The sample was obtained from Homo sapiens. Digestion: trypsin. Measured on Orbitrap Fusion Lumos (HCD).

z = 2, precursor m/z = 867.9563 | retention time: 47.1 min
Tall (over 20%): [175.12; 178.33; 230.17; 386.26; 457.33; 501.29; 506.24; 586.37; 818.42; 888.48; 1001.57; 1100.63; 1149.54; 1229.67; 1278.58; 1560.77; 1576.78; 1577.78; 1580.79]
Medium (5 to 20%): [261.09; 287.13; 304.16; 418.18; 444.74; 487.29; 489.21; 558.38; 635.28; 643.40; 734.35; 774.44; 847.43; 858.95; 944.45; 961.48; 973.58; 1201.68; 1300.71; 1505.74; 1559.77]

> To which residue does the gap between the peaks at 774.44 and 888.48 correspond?
Gap of 114.04 observed, consistent with residue mass 114.04 for asparagine (N).

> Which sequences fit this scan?
* VK[TMT6plex]EGMNIVEAMER, probability 0.99

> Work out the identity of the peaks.
175.12 is y1; 230.17 is tag ion; 261.09 is internal-ME; 287.13 is y2-NH3; 304.16 is y2; 418.18 is y3-NH3; 444.74 is b6^2; 457.33 is b2; 489.21 is y4-NH3; 501.29 is b7^2; 506.24 is y4; 558.38 is a3; 586.37 is b3; 635.28 is y5; 643.40 is b4; 734.35 is y6; 774.44 is b5; 818.42 is y12^2; 847.43 is y7; 858.95 is precursor-H2O^2; 888.48 is b6; 944.45 is y8-NH3; 961.48 is y8; 973.58 is a7; 1001.57 is b7; 1100.63 is b8; 1149.54 is y10; 1201.68 is a9; 1229.67 is b9; 1278.58 is y11; 1300.71 is b10

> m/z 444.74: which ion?
Ion b6^2 is the peak at m/z 444.74: the first 6 residues (VKEGMN), charge 2+.

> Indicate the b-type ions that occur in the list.
b2, b3, b4, b5, b6, b7, b8, b9 and b10.

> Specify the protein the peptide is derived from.
Peptidyl-prolyl cis-trans isomerase A (PPIA, P62937), residues 132 to 144.

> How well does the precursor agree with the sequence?
Calculated m/z 867.9576 implies an error of -1.5 ppm.